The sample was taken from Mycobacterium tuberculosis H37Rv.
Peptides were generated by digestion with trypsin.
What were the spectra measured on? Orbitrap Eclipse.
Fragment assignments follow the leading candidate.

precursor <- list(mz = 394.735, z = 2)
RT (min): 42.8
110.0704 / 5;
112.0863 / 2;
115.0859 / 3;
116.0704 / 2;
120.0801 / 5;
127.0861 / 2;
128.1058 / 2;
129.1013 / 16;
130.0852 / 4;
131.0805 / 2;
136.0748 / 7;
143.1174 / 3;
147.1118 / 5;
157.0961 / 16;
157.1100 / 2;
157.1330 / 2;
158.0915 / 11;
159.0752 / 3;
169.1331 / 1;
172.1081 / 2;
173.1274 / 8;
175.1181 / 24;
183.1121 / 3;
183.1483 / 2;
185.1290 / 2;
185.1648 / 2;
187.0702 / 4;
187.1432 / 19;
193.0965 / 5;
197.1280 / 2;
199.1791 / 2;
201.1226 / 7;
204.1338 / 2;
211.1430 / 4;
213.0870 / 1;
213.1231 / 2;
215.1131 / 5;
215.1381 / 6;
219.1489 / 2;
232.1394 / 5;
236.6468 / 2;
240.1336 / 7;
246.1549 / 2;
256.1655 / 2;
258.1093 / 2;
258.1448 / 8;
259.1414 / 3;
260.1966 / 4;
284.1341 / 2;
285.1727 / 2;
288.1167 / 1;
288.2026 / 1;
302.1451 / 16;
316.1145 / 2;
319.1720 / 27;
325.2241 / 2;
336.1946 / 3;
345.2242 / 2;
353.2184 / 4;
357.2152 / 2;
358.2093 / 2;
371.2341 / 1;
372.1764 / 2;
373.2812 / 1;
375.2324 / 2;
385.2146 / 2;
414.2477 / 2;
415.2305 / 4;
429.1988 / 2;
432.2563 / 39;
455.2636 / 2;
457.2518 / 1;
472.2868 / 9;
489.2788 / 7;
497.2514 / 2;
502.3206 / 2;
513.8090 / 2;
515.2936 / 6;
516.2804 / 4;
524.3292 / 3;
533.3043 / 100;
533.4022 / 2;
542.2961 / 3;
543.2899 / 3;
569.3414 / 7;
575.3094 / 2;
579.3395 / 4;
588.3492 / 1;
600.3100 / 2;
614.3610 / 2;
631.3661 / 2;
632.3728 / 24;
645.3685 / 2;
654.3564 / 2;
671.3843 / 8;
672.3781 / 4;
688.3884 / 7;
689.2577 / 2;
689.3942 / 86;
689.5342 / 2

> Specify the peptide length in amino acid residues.
Residues: 8.

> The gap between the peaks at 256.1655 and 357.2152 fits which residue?
Peak-to-peak difference 101.0497; matches threonine (T), residue mass 101.0477.

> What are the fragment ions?
R-NH3 immonium 112.0863, a2 129.1013, b2 157.0961, y1-H2O 157.1100, y1-NH3 158.0915, internal VT-CO 173.1274, y1 175.1181, internal VT-H2O 183.1121, internal TL-CO 187.1432, internal TL-H2O 197.1280, internal VT 201.1226, y2-NH3 215.1131, internal TL 215.1381, y2 232.1394, internal GVT-H2O 240.1336, b3 256.1655, internal GVT 258.1448, y3-NH3 302.1451, y3 319.1720, y7-H2O 2+ 336.1946, b4 357.2152, y4-H2O 414.2477, y4-NH3 415.2305, y4 432.2563, y5-H2O 515.2936, y5-NH3 516.2804, y5 533.3043, y6 632.3728, y7-H2O 671.3843, y7 689.3942

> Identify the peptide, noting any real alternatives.
VGVTLSGR
Match confidence: 99%